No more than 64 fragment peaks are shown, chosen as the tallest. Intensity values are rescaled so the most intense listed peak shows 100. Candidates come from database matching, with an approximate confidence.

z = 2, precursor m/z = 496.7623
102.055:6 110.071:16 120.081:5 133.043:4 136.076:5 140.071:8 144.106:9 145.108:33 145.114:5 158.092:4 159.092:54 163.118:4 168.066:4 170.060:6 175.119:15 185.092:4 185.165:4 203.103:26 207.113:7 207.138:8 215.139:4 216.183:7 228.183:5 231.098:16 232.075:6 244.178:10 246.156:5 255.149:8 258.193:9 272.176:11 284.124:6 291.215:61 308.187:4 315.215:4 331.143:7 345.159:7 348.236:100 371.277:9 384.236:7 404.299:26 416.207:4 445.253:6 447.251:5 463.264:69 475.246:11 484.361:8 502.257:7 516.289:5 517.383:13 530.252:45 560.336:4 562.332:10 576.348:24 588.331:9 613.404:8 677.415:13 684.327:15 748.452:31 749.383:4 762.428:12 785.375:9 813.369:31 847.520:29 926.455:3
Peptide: TEWLDGK(itraq4)
Probability: 0.98
Elemental formula: C42[13C]3H69N10[15N]O14; Calculated monoisotopic mass: 991.5096 Da; Precursor error: +0.4 ppm; Intensity explained: 44%; Bond coverage: 5 of 6; Source protein: Peptidyl-prolyl cis-trans isomerase A (Ppia, P17742); Residues: 119-125; Species: Mus musculus; Precursor neutral mass: 991.510 Da
Ions assigned:
102.055 6 immonium E
110.071 16 none
120.081 5 none
133.043 4 none
136.076 5 none
140.071 8 none
144.106 9 none
145.108 33 whole tag
145.114 5 none
158.092 4 none
159.092 54 immonium W
163.118 4 none
168.066 4 none
170.060 6 none
175.119 15 none
185.092 4 none
185.165 4 none
203.103 26 a2
207.113 7 none
207.138 8 none
215.139 4 none
216.183 7 none
228.183 5 none
231.098 16 b2
232.075 6 none
244.178 10 none
246.156 5 none
255.149 8 none
258.193 9 none
272.176 11 none
284.124 6 none
291.215 61 y1
308.187 4 none
315.215 4 none
331.143 7 none
345.159 7 none
348.236 100 y2
371.277 9 none
384.236 7 none
404.299 26 none
416.207 4 none
445.253 6 y3-18
447.251 5 none
463.264 69 y3
475.246 11 none
484.361 8 none
502.257 7 none
516.289 5 none
517.383 13 none
530.252 45 none
560.336 4 none
562.332 10 none
576.348 24 y4
588.331 9 none
613.404 8 none
677.415 13 none
684.327 15 none
748.452 31 none
749.383 4 none
762.428 12 y5
785.375 9 none
813.369 31 none
847.520 29 none
926.455 3 none

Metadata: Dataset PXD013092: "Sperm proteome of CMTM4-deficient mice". The sample derives from Mus musculus. The sample: material: sperm; itraq mix: Cmtm4 knockout and wild type. Protease: trypsin. The experiment used Q Exactive as its mass spectrometer.